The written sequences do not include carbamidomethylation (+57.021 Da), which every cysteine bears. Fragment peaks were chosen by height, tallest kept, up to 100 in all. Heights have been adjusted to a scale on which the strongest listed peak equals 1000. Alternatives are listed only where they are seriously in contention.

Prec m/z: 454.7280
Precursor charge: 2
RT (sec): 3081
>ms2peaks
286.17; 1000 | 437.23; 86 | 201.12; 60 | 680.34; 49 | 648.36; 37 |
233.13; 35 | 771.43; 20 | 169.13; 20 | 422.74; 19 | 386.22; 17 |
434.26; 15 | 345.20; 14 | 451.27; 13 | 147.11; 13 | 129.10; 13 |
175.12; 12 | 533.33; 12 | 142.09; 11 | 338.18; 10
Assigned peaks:
- 175.12: y1
- 338.18: y2
- 451.27: y3
- 680.34: y5
- 201.12: a2
Shortlist:
#1 DLNDLYR [moderate, 70%]
#2 DINDIYR [very low, 20%]
Measured neutral mass: 907.441 Da

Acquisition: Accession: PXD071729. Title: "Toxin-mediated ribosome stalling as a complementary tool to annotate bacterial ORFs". Derived from Mycobacterium tuberculosis H37Rv. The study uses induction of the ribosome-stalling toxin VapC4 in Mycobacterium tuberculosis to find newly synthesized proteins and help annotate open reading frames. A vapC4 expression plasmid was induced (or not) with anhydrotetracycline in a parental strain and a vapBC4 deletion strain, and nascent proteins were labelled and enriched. The proteins had been digested by trypsin. The mass spectrometer was Orbitrap Eclipse.